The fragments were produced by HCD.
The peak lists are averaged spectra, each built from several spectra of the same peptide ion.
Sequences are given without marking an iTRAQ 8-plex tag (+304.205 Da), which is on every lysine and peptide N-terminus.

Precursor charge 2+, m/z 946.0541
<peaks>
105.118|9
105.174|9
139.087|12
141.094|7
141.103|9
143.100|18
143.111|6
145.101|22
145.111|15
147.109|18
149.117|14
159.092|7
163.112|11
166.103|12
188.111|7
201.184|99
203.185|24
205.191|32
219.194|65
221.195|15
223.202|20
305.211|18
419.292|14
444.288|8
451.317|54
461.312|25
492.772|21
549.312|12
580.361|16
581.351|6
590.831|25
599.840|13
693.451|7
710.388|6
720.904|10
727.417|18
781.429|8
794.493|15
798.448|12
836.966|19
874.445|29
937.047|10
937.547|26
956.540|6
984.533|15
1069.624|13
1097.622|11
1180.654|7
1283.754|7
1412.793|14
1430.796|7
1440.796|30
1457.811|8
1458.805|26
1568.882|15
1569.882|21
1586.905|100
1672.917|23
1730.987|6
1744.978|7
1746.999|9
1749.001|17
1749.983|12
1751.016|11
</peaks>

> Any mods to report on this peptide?
The answer is no.

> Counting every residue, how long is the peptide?
Number of residues: 10.

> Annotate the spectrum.
immonium W = 159.092; whole tag = 305.211; y1 = 451.317; b1 = 461.312; b5++ = 492.772; b6++ = 549.312; y2 = 580.361; b2-NH3 = 581.351; b7-H2O++ = 590.831; b7++ = 599.840; y3 = 693.451; b3-NH3 = 710.388; b9++ = 720.904; b3 = 727.417; b4-NH3 = 781.429; y4 = 794.493; b4 = 798.448; parent-H2O++ = 937.047; parent-NH3++ = 937.547; a5 = 956.540; b5 = 984.533; a6 = 1069.624; b6 = 1097.622; b7-H2O = 1180.654; y9-H2O = 1412.793; y9 = 1430.796; b9 = 1440.796

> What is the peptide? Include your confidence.
* RHEAWITLEK (high)

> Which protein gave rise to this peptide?
Small ribosomal subunit protein bS1 (rpsA, P0AG67), residues 91 to 100.